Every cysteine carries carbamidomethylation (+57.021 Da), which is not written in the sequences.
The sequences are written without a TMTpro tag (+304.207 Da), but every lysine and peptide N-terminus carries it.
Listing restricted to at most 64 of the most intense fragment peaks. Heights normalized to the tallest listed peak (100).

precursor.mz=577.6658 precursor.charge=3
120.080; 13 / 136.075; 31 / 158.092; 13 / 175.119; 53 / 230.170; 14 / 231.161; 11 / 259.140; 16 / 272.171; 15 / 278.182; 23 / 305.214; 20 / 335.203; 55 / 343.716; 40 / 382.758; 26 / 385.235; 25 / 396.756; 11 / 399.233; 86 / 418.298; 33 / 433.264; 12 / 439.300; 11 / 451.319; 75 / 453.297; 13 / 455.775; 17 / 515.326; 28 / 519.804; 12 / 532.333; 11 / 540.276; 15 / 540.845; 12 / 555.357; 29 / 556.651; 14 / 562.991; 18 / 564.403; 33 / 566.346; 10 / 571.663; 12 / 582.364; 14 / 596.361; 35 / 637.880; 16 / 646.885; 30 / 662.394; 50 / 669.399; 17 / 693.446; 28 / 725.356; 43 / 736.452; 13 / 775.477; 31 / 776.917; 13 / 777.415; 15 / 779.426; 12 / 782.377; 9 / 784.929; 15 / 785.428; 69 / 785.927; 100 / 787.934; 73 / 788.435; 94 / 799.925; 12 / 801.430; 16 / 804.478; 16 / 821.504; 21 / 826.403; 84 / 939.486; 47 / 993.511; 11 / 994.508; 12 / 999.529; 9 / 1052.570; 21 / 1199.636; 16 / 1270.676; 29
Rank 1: RAFIITGQTYTR, high
Matched intensity: 36%
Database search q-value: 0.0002
Protein's organism: Homo sapiens
Labelled peaks: 175.119 is y_1 | 540.276 is y_4 | 725.356 is y_6 | 826.403 is y_7 | 939.486 is y_8 | 1052.570 is y_9 | 1199.636 is y_10 | 1270.676 is y_11 | 231.161 is b_1++ | 396.756 is b_4++ | 453.297 is b_5++ | 532.333 is b_7++ | 596.361 is b_8++ | 646.885 is b_9++ | 158.092 is y_1-NH3 | 259.140 is y_2-NH3 | 515.326 is b_2-NH3 | 662.394 is b_3-NH3 | 775.477 is b_4-NH3 | 637.880 is b_9-H2O++ | 571.663 is prec-H2O+++ | 120.080 is immonium F | 136.075 is immonium Y | 305.214 is intact tag

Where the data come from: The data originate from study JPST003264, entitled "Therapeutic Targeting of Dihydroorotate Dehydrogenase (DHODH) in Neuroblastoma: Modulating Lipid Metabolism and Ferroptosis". Biological source: Homo sapiens. Sample details: strain: SK-N-BE(2)C; material: cells; medium: DMEM with 10% fetal bovine serum; mixed conditions: Regorafenib vs DMSO vehicle, DHODH shRNA knockdown vs LacZ control; fraction: fraction 7. The proteins were cleaved with trypsin. Mass spectrometer: Orbitrap Fusion Lumos. Fragmentation method: HCD.